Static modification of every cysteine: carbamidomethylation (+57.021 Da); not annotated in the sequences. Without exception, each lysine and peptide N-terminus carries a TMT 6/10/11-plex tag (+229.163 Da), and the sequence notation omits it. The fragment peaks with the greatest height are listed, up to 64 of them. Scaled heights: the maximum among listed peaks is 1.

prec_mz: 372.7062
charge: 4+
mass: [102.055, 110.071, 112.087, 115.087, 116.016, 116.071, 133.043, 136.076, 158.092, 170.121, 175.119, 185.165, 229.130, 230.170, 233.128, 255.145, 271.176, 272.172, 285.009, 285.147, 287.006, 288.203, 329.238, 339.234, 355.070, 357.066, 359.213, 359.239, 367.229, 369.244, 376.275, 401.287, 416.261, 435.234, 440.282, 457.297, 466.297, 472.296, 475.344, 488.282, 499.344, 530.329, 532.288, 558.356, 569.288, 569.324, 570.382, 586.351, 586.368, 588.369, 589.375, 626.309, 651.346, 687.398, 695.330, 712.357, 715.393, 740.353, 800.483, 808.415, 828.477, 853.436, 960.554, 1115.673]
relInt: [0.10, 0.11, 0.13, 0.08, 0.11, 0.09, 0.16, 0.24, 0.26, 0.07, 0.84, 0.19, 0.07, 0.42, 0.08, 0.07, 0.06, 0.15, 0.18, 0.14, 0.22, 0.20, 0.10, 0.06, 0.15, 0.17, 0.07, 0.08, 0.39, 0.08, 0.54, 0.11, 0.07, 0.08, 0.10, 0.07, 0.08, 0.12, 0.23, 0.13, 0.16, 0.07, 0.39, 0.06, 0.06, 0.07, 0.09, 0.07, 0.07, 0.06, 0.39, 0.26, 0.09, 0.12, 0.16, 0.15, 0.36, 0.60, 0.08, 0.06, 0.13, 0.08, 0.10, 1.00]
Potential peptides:
* HSDGNLCVK | near certain, 99%
Modifications: only the fixed ones; Calculated mass: 1486.7968 Da; Precursor error: -0.7 ppm; Intensity explained: 28%; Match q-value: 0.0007; Taxon: Homo sapiens; Measured neutral mass: 1486.796 Da; Order taken from the database: S2-D3
Peak annotations:
ion	m/z
y1+	376.28
y2+	475.34
b1+	367.23
b3+	569.29
b3++	285.15
b4+	626.31
b5+	740.35
b6+	853.44
a1+	339.23
a5+	712.36
immonium H	110.07
immonium C(cam)	133.04
cleaved tag	230.17

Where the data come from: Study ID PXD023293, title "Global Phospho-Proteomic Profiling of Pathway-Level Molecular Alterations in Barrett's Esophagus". Sample organism: Homo sapiens. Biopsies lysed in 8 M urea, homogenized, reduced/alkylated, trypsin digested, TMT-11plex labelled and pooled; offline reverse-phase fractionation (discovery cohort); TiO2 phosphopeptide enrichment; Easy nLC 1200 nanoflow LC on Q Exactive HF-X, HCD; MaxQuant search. Sample conditions: material: esophageal biopsy; multiplexed: Barrett's esophagus, paired adjacent normal and non-Barrett's control biopsies. Protease: trypsin. The mass spectrometer used for acquisition was Q Exactive HF-X. Peaks come from MaxQuant's processed lists, in which most multiply charged fragments are given as 1+.